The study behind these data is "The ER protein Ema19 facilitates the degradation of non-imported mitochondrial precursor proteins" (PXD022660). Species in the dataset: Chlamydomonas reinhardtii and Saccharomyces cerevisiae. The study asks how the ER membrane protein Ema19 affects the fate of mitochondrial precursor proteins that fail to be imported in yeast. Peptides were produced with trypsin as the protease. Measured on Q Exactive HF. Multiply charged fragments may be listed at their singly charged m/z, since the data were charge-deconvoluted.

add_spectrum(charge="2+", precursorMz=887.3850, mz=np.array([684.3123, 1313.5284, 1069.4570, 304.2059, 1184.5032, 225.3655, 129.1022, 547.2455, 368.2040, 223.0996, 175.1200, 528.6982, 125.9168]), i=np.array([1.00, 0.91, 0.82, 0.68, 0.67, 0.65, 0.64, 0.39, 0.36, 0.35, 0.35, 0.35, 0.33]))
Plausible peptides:
1. STSGKEDGNVDHAGDER, probability 90%
Chemical formula: C68H108N24O32
Calculated mass: 1772.7561 Da
Matched intensity: 55%
Protein: Protein MSN5 (MSN5, P52918)
Measured neutral mass: 1772.755 Da
Residues the ladder does not order: S1-K5, G8-D11, A13-E16
Explained peaks:
mz,ion
175.1200,y1
547.2455,y5
684.3123,y6
1069.4570,y10
1184.5032,y11
1313.5284,y12